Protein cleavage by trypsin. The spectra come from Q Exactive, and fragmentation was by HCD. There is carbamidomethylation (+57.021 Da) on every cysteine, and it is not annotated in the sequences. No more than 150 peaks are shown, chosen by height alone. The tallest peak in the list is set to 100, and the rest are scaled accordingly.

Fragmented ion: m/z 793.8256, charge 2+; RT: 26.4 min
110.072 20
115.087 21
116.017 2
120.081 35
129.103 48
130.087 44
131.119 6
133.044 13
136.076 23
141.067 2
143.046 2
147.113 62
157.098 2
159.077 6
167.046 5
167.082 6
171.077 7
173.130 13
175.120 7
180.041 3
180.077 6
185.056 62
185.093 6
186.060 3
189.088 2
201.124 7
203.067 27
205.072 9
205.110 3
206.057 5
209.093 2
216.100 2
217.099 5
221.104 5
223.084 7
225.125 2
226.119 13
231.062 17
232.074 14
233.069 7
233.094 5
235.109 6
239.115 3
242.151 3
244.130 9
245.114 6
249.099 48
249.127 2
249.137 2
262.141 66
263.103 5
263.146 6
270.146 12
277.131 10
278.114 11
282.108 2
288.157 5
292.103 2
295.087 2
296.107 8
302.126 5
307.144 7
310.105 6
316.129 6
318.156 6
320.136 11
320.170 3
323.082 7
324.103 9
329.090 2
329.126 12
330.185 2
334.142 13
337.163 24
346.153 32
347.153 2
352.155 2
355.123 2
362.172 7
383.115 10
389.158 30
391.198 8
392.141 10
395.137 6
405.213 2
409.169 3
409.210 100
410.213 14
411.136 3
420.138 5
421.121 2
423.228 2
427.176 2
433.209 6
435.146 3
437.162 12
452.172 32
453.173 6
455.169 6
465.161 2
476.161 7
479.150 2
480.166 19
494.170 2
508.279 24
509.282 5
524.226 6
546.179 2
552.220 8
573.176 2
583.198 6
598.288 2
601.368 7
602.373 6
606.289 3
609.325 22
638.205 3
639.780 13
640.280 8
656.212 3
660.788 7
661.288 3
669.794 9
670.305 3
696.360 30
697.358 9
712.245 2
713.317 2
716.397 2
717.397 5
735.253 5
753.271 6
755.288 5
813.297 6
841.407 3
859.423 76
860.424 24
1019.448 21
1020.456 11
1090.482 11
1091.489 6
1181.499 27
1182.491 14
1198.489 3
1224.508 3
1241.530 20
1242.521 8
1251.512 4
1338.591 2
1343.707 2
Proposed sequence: DDQ[Deamidated]HACYSTVFDK (confidence 90%)
Modifications: deamidation on Q3
Mass error: +0.7 ppm
Intensity explained: 52%
Bond coverage: 10 of 12
Observed mass: 1585.637 Da
Annotation: 110.072 imm(H), 120.081 imm(F), 129.103 y1-H2O+, 130.087 y1-NH3+, 133.044 imm(C(cam)), 136.076 imm(Y), 147.113 y1+, 171.077 internal ST-H2O, 173.130 internal TV-CO, 189.088 internal ST, 201.124 internal TV, 203.067 a2+, 231.062 b2+, 232.074 internal AC, 235.109 internal FD-CO, 244.130 y2-H2O+, 245.114 y2-NH3+, 262.141 y2+, 263.103 internal FD, 263.146 y2+ iso1, 270.146 internal STV-H2O, 288.157 internal STV, 296.107 internal CY-CO, 324.103 internal CY, 362.172 internal VFD, 391.198 y3-H2O+, 395.137 internal ACY, 409.210 y3+, 410.213 y3+ iso1, 411.136 internal CYS, 453.173 internal DQ[Deamidated]HA, 479.150 b4-H2O+, 508.279 y4+, 509.282 y4+ iso1, 609.325 y5+, 669.794 y11-H2O++, 696.360 y6+, 697.358 y6+ iso1, 841.407 y7-H2O+, 859.423 y7+, 860.424 y7+ iso1, 1019.448 y8+, 1020.456 y8+ iso1, 1090.482 y9+, 1091.489 y9+ iso1, 1338.591 y11-H2O+